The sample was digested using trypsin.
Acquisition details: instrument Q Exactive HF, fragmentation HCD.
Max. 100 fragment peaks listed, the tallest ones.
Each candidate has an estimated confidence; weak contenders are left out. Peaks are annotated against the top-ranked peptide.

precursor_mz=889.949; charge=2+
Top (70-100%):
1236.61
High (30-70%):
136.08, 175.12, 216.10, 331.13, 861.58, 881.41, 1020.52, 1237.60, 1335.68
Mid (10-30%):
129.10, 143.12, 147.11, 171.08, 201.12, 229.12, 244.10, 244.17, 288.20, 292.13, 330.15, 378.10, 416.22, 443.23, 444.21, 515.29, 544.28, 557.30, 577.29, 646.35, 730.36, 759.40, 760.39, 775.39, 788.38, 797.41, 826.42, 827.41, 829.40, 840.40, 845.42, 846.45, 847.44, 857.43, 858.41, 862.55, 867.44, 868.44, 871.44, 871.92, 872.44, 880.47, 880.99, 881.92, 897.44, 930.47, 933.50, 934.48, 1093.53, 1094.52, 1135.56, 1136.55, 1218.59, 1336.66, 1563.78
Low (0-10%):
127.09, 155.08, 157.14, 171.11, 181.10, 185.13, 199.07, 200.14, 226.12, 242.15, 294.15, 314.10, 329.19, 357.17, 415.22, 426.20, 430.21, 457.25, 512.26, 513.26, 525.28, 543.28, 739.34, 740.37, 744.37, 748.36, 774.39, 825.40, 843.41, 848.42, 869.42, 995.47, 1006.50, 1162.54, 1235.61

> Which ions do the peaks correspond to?
175.12: y1; 288.20: y2; 646.35: y6; 933.50: y9; 1020.52: y10; 1135.56: y11; 1236.61: y12; 1335.68: y13; 1563.78: y15; 216.10: b2; 331.13: b3; 444.21: b4; 543.28: b5; 415.22: y8-NH3²⁺; 1218.59: y12-H2O; 199.07: b2-NH3; 314.10: b3-NH3; 426.20: b4-H2O; 416.22: a4; 515.29: a5

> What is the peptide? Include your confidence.
SQN[Deamidated]IVTDSSSLSAEAIR
Chance of being right: 99%

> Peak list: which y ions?
y1, y2, y6, y9, y10, y11, y12, y13 and y15.

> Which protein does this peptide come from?
Spectrin beta chain, non-erythrocytic 1 (SPTBN1, Q01082), residues 1548 to 1564.

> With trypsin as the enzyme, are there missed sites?
Count: 0.